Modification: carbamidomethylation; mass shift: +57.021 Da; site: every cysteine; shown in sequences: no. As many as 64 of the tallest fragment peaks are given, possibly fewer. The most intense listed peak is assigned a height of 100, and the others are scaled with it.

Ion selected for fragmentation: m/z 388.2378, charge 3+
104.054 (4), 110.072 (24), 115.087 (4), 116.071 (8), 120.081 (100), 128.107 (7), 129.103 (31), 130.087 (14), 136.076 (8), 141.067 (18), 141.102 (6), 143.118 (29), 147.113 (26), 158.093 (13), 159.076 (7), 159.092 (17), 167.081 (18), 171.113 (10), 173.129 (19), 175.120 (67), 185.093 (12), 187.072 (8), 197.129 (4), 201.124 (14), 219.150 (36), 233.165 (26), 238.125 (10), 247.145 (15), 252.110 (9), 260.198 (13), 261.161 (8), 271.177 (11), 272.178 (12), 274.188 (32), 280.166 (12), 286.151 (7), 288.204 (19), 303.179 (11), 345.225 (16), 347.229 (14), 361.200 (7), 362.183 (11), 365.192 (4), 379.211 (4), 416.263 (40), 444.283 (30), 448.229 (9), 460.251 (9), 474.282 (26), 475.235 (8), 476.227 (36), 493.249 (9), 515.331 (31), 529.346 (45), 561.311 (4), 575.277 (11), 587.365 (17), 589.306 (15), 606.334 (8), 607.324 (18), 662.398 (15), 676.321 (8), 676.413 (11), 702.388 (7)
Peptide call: QIHNLIPSLK
Assignment confidence: 0.99
Mass error: +3.9 ppm; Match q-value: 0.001; Protein: Aldo-keto reductase family 1 member C13 (mig-5, Q1K5R1); Species: Neurospora crassa
Annotation:
104.054 4 ?
110.072 24 imm. H
115.087 4 ?
116.071 8 ?
120.081 100 ?
128.107 7 ?
129.103 31 y1-H2O
130.087 14 y1-NH3
136.076 8 ?
141.067 18 ?
141.102 6 ?
143.118 29 ?
147.113 26 y1
158.093 13 ?
159.076 7 ?
159.092 17 ?
167.081 18 ?
171.113 10 ?
173.129 19 ?
175.120 67 ?
185.093 12 ?
187.072 8 ?
197.129 4 ?
201.124 14 ?
219.150 36 ?
233.165 26 ?
238.125 10 b4-H2O 2+
247.145 15 ?
252.110 9 ?
260.198 13 y2
261.161 8 ?
271.177 11 ?
272.178 12 ?
274.188 32 ?
280.166 12 ?
286.151 7 ?
288.204 19 ?
303.179 11 ?
345.225 16 ?
347.229 14 y3
361.200 7 b3-H2O
362.183 11 b3-NH3
365.192 4 int IHN
379.211 4 b3
416.263 40 ?
444.283 30 y4
448.229 9 ?
460.251 9 ?
474.282 26 ?
475.235 8 b4-H2O
476.227 36 b4-NH3
493.249 9 b4
515.331 31 ?
529.346 45 ?
561.311 4 ?
575.277 11 ?
587.365 17 ?
589.306 15 b5-NH3
606.334 8 b5
607.324 18 ?
662.398 15 ?
676.321 8 ?
676.413 11 ?
702.388 7 b6-NH3

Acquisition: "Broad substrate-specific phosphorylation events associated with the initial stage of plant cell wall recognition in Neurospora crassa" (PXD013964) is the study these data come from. In terms of species, the sample is from Neurospora crassa. Sample conditions: strain: FGSC 2489; genotype: wild type; medium: Vogel's salts, pre-grown on 2% sucrose; treatment: D-xylose; dose: 2 mM; time: 2 minute. Protein cleavage by trypsin. Instrument used: Q Exactive.